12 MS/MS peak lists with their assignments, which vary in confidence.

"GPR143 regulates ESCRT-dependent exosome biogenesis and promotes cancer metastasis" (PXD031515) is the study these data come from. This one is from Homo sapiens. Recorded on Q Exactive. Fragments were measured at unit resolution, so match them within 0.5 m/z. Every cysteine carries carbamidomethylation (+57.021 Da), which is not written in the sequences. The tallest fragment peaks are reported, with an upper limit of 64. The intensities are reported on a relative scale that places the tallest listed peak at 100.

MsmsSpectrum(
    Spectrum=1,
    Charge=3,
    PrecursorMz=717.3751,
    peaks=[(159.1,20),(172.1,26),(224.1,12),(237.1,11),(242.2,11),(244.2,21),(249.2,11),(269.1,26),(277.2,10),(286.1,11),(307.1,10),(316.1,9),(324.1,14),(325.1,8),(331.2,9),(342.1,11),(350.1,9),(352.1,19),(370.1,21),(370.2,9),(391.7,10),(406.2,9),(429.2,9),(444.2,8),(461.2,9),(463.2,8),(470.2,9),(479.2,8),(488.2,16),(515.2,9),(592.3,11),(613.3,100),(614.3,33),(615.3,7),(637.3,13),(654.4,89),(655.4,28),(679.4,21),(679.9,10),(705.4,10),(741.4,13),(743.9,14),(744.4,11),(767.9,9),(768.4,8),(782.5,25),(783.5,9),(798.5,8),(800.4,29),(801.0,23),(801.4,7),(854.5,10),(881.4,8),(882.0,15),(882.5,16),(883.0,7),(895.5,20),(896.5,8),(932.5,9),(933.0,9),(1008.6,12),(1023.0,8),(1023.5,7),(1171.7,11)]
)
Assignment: no peptide assigned

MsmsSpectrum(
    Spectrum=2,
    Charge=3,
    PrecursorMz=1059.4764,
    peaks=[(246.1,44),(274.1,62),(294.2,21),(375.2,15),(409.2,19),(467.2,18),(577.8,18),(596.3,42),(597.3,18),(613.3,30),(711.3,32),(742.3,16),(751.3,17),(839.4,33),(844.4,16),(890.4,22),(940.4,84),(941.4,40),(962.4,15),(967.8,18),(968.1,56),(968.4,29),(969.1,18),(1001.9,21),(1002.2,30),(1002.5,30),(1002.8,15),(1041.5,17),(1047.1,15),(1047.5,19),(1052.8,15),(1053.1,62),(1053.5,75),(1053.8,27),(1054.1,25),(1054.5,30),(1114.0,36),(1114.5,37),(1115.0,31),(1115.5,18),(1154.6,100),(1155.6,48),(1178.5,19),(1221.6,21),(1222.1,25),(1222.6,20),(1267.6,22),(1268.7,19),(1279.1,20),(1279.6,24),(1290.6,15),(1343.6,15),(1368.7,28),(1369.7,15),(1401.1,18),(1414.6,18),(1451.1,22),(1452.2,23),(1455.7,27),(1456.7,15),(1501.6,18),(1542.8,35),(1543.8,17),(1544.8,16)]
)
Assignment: unassigned

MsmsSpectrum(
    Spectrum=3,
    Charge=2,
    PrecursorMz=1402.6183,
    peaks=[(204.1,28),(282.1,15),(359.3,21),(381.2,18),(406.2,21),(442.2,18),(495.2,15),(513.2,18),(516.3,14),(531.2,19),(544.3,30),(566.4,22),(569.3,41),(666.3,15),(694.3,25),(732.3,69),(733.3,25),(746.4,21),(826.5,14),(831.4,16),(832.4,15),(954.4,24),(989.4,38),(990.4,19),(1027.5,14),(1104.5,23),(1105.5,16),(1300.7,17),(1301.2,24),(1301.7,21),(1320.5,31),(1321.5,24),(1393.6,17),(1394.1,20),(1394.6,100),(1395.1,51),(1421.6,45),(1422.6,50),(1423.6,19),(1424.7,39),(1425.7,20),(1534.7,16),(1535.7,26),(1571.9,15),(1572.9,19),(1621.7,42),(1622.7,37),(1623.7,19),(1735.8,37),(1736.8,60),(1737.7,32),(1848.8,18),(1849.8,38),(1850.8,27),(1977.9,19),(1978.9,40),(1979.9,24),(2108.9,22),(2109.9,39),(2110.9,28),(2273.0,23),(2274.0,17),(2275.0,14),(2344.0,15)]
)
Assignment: no confident match

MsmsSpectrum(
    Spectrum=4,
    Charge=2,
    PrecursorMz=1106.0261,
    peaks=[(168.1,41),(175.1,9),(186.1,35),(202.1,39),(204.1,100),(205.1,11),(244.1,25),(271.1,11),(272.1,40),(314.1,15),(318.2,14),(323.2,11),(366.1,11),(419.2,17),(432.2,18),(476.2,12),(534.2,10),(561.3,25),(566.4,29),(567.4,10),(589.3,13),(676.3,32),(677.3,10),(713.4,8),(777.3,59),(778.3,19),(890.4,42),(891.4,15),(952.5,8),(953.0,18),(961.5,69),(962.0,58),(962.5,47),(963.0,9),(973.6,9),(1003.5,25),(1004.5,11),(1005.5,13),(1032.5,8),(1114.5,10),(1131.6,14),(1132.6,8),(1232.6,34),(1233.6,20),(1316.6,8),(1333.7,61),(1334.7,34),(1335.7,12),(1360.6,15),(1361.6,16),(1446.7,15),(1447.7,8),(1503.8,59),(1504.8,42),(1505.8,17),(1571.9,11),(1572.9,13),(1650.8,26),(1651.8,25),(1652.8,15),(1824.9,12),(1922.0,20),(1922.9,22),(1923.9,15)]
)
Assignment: (ac)-TTWMKADEVEKSSSGM(ox)PIR
Certainty: more likely than not, 70%
Next best: (ac)-TTWM(ox)KADEVEKSSSGMPIR (less likely, 30%)
Too few site-determining ions to place the modification firmly.
Source protein: Beta-adducin (ADD2, P35612)
Taxon: Homo sapiens
Annotation (first sequence): 175.1: y1; 271.1: y2-NH3; 534.2: a4; 589.3: y5; 676.3: y6; 677.3: y6 M+1; 961.5: y9-NH3; 1005.5: b8; 1361.6: b11

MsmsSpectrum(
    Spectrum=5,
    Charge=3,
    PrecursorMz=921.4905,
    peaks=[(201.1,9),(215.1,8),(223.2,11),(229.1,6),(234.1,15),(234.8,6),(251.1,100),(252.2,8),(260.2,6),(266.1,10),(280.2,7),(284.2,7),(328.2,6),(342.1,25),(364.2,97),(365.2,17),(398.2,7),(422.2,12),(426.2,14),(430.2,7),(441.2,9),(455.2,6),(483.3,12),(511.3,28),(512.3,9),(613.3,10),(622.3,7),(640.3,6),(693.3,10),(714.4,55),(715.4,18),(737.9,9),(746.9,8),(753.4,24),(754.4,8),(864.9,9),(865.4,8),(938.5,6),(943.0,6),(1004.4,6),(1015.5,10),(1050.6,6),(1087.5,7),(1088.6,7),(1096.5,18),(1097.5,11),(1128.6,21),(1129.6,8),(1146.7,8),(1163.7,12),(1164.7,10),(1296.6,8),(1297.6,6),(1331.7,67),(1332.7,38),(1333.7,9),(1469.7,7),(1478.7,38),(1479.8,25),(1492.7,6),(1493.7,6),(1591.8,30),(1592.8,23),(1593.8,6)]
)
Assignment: unknown

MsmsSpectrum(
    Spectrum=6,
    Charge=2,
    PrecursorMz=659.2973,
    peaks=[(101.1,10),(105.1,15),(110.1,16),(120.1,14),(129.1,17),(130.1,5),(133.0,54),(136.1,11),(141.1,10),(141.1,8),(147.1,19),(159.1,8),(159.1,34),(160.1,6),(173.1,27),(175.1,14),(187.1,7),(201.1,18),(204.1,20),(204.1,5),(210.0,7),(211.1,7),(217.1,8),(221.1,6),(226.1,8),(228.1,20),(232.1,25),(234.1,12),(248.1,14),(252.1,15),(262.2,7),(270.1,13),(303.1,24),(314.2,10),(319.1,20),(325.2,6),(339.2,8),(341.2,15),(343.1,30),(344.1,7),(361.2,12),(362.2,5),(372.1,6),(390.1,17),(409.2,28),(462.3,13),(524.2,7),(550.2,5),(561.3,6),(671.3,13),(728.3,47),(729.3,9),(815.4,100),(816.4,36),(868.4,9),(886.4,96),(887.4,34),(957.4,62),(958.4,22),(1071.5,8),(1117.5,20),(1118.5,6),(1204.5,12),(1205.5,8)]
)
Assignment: (ac)-ASTQMS(ph)SSLKR
Certainty: less likely, 30%
Next best: (ac)-ASTQMSS(ph)SLKR (less likely, 15%); (ac)-AST(ph)QMSSSLKR (less likely, 10%); (ac)-ASTQMSSS(ph)LKR (less likely, 5%); another sequence or form (about even, 40%)
Too few site-determining ions to place the modification firmly.
Annotation (first sequence): 173.1: a2; 175.1: y1; 201.1: b2; 303.1: y2; 561.3: b5; 728.3: b6; 729.3: b6 M+1; 815.4: b7; 816.4: b7 M+1; 1117.5: y9; 1118.5: y9 M+1; 1204.5: y10; 1205.5: y10 M+1

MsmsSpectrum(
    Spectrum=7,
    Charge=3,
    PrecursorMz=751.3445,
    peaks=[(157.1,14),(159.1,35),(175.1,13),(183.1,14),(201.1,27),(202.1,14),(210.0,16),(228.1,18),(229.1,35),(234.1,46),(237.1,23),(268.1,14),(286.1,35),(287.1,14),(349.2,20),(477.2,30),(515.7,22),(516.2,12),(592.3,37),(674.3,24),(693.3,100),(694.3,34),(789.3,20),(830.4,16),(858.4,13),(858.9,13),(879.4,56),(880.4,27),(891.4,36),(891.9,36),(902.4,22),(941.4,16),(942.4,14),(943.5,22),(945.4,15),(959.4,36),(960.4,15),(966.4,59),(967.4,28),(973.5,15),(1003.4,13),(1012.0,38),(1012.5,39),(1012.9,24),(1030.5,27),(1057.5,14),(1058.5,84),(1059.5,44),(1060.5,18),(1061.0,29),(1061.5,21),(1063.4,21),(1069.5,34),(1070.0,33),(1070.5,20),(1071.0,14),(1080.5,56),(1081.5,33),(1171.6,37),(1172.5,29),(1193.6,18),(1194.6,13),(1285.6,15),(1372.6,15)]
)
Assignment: not identified

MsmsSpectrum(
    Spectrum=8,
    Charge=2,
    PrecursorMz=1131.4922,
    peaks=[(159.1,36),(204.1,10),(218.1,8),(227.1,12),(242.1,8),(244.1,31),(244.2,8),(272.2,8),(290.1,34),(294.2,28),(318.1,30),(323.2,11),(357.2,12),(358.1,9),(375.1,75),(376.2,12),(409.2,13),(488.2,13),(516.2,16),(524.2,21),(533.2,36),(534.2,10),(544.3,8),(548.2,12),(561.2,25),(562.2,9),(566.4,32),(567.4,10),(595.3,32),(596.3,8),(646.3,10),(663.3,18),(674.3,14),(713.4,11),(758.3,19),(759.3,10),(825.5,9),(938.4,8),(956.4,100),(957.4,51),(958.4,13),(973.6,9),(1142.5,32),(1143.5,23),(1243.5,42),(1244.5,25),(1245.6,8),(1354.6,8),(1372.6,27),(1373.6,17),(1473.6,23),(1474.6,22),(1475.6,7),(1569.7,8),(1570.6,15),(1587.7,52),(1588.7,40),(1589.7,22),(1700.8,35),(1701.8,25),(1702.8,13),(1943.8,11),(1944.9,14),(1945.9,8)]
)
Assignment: not identified

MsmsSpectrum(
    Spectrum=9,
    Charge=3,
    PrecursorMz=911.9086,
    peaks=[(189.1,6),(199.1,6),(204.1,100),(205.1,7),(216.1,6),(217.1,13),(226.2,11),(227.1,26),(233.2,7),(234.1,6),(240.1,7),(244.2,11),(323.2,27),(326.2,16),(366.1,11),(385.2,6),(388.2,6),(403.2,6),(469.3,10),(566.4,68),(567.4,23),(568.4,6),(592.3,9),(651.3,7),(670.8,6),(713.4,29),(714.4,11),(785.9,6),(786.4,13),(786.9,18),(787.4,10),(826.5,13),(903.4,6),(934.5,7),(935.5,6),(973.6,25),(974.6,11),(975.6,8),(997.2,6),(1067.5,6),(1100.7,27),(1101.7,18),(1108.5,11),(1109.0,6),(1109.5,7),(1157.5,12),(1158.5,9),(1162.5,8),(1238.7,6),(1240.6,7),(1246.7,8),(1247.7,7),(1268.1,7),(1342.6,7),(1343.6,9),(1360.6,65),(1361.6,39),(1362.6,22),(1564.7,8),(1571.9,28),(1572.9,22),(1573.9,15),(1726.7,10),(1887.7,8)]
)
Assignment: unassigned

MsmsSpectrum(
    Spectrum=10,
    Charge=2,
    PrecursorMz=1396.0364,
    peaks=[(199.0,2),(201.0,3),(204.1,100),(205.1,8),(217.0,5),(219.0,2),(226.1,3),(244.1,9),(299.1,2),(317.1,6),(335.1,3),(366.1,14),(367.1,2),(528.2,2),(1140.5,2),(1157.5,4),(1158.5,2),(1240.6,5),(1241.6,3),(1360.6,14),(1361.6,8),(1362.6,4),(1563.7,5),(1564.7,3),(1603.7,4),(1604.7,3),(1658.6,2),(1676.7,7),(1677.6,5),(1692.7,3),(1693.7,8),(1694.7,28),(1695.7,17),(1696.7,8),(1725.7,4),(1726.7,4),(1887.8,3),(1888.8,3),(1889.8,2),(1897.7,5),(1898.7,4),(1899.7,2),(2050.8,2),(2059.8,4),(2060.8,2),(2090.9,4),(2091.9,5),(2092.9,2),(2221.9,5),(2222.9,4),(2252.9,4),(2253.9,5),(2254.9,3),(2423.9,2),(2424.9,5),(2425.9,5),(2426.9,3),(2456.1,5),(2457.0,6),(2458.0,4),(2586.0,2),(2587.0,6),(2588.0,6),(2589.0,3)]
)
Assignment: no peptide assigned

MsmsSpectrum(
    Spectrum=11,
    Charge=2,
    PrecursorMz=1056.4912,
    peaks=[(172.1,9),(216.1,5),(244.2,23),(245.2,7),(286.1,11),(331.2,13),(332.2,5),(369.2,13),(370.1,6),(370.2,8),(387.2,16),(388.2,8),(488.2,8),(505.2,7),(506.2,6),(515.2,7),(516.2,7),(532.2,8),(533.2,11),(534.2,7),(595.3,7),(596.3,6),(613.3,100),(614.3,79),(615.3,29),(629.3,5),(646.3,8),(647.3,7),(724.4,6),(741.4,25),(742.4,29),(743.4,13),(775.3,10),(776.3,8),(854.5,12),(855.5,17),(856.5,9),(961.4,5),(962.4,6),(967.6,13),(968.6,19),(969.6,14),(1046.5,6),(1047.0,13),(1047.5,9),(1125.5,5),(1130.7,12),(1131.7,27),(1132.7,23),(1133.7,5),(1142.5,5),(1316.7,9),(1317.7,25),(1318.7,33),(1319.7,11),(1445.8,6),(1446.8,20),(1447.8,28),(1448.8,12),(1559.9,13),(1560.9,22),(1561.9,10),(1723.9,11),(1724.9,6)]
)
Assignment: not identified

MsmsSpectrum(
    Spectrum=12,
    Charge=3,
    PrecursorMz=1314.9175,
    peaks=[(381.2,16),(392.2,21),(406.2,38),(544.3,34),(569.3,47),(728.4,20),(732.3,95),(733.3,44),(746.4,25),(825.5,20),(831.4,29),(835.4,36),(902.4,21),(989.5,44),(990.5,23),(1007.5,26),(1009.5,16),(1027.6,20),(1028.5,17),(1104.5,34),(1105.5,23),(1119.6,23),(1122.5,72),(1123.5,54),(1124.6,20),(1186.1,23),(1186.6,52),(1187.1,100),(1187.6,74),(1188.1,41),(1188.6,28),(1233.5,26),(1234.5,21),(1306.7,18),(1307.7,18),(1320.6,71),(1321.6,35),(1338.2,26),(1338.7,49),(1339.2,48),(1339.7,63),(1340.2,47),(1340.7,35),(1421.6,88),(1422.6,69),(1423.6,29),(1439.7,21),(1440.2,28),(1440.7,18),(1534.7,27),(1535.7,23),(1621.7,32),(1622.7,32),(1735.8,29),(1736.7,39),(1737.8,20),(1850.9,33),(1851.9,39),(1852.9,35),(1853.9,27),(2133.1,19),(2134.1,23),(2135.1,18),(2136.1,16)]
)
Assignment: unidentified